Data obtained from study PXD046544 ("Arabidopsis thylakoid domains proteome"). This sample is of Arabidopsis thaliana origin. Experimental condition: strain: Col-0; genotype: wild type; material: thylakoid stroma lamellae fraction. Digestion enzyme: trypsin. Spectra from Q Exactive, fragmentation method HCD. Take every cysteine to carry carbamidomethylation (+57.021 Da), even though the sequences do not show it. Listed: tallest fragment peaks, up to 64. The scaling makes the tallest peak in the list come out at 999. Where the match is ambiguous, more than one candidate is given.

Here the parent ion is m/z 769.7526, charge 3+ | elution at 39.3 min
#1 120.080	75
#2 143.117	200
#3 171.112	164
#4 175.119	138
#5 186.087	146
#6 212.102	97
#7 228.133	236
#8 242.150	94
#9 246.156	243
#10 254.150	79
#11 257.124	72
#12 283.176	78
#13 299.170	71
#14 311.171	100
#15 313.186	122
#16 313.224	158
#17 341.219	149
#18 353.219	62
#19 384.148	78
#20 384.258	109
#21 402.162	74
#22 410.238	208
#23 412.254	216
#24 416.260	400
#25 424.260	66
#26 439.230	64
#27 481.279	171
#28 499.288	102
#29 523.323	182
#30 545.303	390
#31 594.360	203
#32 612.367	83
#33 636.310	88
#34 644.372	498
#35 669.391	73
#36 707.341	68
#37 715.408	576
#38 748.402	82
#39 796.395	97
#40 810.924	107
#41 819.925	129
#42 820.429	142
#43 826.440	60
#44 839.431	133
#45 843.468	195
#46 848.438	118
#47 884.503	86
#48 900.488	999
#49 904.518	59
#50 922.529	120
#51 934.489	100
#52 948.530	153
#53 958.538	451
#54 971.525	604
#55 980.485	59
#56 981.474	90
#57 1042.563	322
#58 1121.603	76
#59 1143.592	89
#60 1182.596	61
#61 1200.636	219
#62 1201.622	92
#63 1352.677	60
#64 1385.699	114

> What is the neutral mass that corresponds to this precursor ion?
The expression (m/z − 1.00728) × 3 evaluates to 2306.236 Da.

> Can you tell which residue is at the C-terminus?
Arginine (R)

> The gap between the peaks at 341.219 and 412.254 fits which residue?
That is a gap of 71.035, so it matches alanine (A) (residue mass 71.037).

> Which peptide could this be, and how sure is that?
AVGLASIGPGVGQGTAAGQAVEGIAR 0.99

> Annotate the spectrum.
  175.119 y1
  246.156 y2
  416.260 y4
  545.303 y5
  644.372 y6
  715.408 y7
  843.468 y8
  900.488 y9
  971.525 y10
  1042.563 y11
  1200.636 y13
  1385.699 y15
  819.925 y18++
  848.438 y19++
  171.112 b2
  228.133 b3
  341.219 b4
  412.254 b5
  499.288 b6
  612.367 b7
  669.391 b8
  922.529 b11
  826.440 y8-NH3
  810.924 y18-H2O++
  839.431 y19-H2O++
  481.279 b6-H2O
  594.360 b7-H2O
  904.518 b11-H2O
  143.117 a2
  313.224 a4
  384.258 a5
  186.087 GQ internal
  212.102 GPG internal
  242.150 GLA internal
  254.150 PGV internal
  257.124 AGQ internal
  299.170 QAV internal
  311.171 GPGV internal
  439.230 PGVGQ internal
  820.429 y18++ isotope

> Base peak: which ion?
Identity of m/z 900.488: y9 - the last 9 residues (GQAVEGIAR), charge 1+.

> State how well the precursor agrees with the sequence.
A theoretical m/z of 769.7520 puts the error at +0.7 ppm.

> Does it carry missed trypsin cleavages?
None were missed.